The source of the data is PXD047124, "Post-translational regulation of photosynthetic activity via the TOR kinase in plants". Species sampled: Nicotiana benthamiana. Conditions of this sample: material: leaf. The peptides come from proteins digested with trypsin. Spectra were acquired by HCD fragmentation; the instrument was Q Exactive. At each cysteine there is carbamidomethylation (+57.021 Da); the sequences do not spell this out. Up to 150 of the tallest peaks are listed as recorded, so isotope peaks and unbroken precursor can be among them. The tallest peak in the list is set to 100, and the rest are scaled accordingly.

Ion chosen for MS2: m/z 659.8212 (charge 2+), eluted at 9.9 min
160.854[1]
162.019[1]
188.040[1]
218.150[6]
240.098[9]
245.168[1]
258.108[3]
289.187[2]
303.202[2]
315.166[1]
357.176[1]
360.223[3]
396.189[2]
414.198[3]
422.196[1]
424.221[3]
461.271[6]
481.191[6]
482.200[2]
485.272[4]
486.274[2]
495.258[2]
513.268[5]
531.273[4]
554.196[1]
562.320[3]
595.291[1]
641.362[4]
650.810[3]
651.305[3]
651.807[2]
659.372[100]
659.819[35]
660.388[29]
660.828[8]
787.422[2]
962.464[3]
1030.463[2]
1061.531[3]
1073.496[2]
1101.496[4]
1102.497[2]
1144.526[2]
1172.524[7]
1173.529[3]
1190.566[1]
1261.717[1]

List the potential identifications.
(ac)-SQVDNRNSSAAK
Probability: 99%

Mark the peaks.
* 218.150 = y2
* 240.098 = b2-H2O
* 258.108 = b2
* 289.187 = y3
* 357.176 = b3
* 424.221 = y8++
* 531.273 = y10++
* 595.291 = y11++
* 650.810 = parent-H2O++
* 659.819 = parent++
* 962.464 = y9
* 1030.463 = b9
* 1061.531 = y10
* 1073.496 = a10
* 1101.496 = b10
* 1102.497 = b10 isotope
* 1144.526 = a11
* 1172.524 = b11
* 1173.529 = b11 isotope